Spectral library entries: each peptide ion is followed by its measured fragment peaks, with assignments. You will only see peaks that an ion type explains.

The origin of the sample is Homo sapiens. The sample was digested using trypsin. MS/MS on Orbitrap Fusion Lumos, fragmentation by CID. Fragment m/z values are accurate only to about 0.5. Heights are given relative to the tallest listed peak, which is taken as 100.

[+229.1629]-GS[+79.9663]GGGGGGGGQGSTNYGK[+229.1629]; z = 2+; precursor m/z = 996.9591
356.3 33 b2-H3PO4
433.3 44 y2
596.4 30 y3
641.2 20 b7-H3PO4
710.3 29 y4
755.4 19 b9-H3PO4
811.3 27 y5
812.2 31 b10-H3PO4
853.2 31 b9
898.4 70 y6
940.4 40 b11-H3PO4
955.4 62 y7
987.9 83 p-H2O++
1066.6 21 y8-NH3
1140.5 20 y9
1254.6 37 y11
1299.5 16 b15-H3PO4
1368.6 24 y13
1425.6 21 y14
1462.7 38 b16-H3PO4
1482.7 18 y15
1519.6 20 b17-H3PO4
1539.8 100 y16
1560.6 15 b16
1608.7 18 y17-H3PO4
Chance of being right: 99%